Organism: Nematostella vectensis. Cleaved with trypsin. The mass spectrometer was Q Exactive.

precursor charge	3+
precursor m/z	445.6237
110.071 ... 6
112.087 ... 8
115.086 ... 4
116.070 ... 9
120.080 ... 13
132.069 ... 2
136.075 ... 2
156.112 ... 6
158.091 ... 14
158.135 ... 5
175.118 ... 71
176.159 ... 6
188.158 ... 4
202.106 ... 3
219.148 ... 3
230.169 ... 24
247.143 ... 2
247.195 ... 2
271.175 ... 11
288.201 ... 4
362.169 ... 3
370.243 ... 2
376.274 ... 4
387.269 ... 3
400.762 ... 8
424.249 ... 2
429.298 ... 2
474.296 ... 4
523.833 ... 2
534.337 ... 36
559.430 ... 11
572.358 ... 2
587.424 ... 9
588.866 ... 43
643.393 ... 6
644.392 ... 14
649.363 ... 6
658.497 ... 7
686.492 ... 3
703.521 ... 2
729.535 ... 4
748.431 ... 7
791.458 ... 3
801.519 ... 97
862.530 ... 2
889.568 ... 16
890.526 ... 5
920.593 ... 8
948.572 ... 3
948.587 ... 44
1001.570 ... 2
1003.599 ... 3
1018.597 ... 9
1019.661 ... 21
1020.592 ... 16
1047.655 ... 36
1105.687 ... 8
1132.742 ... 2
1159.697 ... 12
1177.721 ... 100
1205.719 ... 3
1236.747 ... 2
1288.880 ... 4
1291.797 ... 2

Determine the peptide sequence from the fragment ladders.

The uncharged mass of the precursor at m/z 445.6237 (3+) is 1333.849 Da.

From the C-terminus, the y series, with water plus one proton (19.018) as its origin:
y1 175.118: +156.100 = R
y2 288.201: +113.083 = L/I
y3 387.269: +99.068 = V
y4 534.337: +147.068 = F
y5 649.363: +115.026 = D
y6 748.431: +99.068 = V
Gap from the last y ion to MH+: 586.43 = K(+229.16) with the terminal +229.16

b fragments, read from the N-terminus, starting with one proton (1.007):
b1 587.424: +586.417 = K(+229.16) with the terminal +229.16
b2 686.492: +99.068 = V
b3 801.519: +115.027 = D
b4 948.587: +147.068 = F
b5 1047.655: +99.068 = V
Delta mass, final b ion to full peptide (MH+ minus water): 269.19 = tentatively L/I + R, order unknown

The spectrum matches (+229.16)-K(+229.16)VDFVLR, whose calculated mass is 1333.849 Da. The steps do not tell L from I, so the letters chosen there are not shown by the ladders.

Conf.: high, 99%
Explained peaks: [(112.087, "immonium R-NH3"), (120.080, "immonium F"), (158.091, "y1-NH3"), (175.118, "y1"), (219.148, "internal-FV-CO"), (230.169, "tag ion"), (247.143, "internal-FV"), (271.175, "y2-NH3"), (288.201, "y2"), (362.169, "internal-VDF"), (370.243, "y3-NH3"), (387.269, "y3"), (534.337, "y4"), (559.430, "a1"), (572.358, "b6-NH3(2+)"), (587.424, "b1"), (649.363, "y5"), (658.497, "a2"), (686.492, "b2"), (748.431, "y6"), (801.519, "b3"), (920.593, "a4"), (948.587, "b4"), (1019.661, "a5"), (1047.655, "b5")]